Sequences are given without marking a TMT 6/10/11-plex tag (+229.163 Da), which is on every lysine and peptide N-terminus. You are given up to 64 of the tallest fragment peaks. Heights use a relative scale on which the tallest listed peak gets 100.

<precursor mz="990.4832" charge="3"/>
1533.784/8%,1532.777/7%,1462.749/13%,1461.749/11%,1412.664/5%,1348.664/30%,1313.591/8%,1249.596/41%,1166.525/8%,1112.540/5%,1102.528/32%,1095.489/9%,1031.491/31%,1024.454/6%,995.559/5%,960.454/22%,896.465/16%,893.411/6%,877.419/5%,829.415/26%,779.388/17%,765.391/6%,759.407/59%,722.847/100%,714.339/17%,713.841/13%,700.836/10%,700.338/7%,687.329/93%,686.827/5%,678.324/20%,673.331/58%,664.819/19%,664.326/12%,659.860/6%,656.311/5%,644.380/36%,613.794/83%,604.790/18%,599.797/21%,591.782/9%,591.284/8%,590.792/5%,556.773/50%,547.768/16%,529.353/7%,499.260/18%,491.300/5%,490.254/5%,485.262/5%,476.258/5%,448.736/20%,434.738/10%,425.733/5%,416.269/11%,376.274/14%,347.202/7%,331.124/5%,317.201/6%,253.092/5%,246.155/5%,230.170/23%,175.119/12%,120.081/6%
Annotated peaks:
immonium F	120.081
y1	175.119
whole tag	230.170
y2	246.155
int(DH)	253.092
b1	317.201
int(TDN)	331.124
y3	347.202
b2	416.269
b6++	448.736
b7-H2O++	490.254
b7++	499.260
b3	529.353
b8-H2O++	547.768
b8++	556.773
b9-H2O++	604.790
b9++	613.794
b4	644.380
b10-H2O++	678.324
b10++	687.329
b11-H2O++	713.841
b11-NH3++	714.339
b11++	722.847
b5	759.407
b12++	779.388
y8-CH4SO	829.415
y8	893.411
b6	896.465
y9-CH4SO	960.454
y9	1024.454
y10-CH4SO	1031.491
y10	1095.489
y11-CH4SO	1102.528
b8	1112.540
y11	1166.525
y12-CH4SO	1249.596
y12	1313.591
y13-CH4SO	1348.664
y13	1412.664
y14-CH4SO	1461.749
y14-CH4SO 13C	1462.749
y15-CH4SO	1532.777
y15-CH4SO 13C	1533.784
Candidates:
1. SVLDDHTDNFAIVFAAMGVNM[+15.9949]ETAR | moderate
2. SVLDDHTDNFAIVFAAM[+15.9949]GVNMETAR | very low
Positional isomers that this scan does not fully resolve.
Source protein: V-type proton ATPase subunit B (Vha55, P31409)
Residues: 198-222
Organism: Drosophila melanogaster
Precursor neutral mass: 2968.428 Da

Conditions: The sample was taken from Drosophila melanogaster. Recorded for this sample: run type: fraction series; strain: w1118; material: thorax (skeletal muscle), male; mixed conditions: age 1 week and 8 weeks; fraction: 1. The proteins had been digested by trypsin. Which instrument and fragmentation? Orbitrap Fusion and HCD.